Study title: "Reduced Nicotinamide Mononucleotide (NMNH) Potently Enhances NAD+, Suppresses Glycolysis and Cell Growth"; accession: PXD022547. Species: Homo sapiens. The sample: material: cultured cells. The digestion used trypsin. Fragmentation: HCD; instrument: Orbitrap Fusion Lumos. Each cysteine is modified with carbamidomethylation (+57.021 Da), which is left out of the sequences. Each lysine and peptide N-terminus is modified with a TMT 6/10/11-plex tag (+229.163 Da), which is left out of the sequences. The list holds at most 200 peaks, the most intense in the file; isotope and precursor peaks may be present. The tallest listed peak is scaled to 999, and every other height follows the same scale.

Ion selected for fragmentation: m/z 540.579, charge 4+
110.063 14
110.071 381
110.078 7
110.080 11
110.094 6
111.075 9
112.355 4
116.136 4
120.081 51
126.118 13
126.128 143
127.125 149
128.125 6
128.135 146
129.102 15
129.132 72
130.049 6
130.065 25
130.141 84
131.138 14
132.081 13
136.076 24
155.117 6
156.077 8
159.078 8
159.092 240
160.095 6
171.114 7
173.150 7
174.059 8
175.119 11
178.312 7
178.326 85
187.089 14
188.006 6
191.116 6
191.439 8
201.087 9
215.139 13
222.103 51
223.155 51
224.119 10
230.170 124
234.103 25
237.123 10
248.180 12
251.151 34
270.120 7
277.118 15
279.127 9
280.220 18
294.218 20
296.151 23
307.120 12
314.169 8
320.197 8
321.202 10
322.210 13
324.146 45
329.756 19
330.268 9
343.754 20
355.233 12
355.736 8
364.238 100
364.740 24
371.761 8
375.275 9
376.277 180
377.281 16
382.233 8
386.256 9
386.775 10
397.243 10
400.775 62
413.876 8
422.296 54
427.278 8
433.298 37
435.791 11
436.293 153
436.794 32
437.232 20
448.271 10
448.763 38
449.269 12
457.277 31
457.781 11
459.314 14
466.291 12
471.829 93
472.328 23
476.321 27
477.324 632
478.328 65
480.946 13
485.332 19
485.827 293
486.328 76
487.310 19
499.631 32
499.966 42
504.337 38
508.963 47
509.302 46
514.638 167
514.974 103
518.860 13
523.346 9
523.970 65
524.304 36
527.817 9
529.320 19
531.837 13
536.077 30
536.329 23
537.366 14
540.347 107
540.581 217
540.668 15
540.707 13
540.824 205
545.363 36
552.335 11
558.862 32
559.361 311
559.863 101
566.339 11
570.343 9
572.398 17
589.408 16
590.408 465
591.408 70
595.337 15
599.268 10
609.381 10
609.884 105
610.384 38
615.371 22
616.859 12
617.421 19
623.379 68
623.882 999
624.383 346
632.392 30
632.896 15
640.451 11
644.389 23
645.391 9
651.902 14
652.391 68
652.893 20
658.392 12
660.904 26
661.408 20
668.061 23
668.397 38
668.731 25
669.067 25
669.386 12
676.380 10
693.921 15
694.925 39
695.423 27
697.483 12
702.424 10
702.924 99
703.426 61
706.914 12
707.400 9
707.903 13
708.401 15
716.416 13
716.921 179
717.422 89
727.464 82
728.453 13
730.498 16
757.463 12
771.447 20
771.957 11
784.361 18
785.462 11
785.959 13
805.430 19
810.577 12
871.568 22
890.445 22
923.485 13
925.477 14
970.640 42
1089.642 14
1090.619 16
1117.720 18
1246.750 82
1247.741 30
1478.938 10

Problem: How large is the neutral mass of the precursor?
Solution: 2158.287 Da, where the mass equals 4 times (m/z − 1.00728).

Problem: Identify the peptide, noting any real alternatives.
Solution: KVNAVFEWHITK
Match confidence: 99%

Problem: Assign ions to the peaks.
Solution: Imm-H at 110.071, Imm-F at 120.081, tag reporter at 126.118, tag reporter at 126.128, tag reporter at 127.125, tag reporter at 128.125, tag reporter at 128.135, tag reporter at 129.132, tag reporter at 130.141, tag reporter at 131.138, Imm-W at 159.092, Imm-W isotope at 160.095, int(AV) at 171.114, int(IT) at 215.139, int(HI-CO) at 223.155, tag ion at 230.170, int(HI) at 251.151, int(FE) at 277.118, b1++ at 294.218, int(WH-CO) at 296.151, int(WH) at 324.146, b2++ at 343.754, y4-H2O++ at 355.233, y4-H2O++ isotope at 355.736, y4++ at 364.238, y4++ isotope at 364.740, y1 at 376.277, y1 isotope at 377.281, b3++ at 400.775, b4++ at 436.293, b4++ isotope at 436.794, int(WHI) at 437.232, y5-H2O++ at 448.271, y5-NH3++ at 448.763, y5-NH3++ isotope at 449.269, y5++ at 457.277, y5++ isotope at 457.781, y2-H2O at 459.314, y2 at 477.324, y2 isotope at 478.328, b5++ at 485.827, b5++ isotope at 486.328, b9+++ at 523.970, b9+++ isotope at 524.304, parent-H2O++++ at 536.077, parent-NH3++++ at 536.329, parent++++ at 540.581, b6++ at 559.361, b6++ isotope at 559.863, y3-H2O at 572.398, y3 at 590.408, y3 isotope at 591.408, y7++ at 595.337, b7-NH3++ at 615.371, b7++ at 623.882, b7++ isotope at 624.383, b8-NH3++ at 708.401, b8++ at 716.921, b8++ isotope at 717.422, y4 at 727.464, b5 at 970.640, b6 at 1117.720, b7 at 1246.750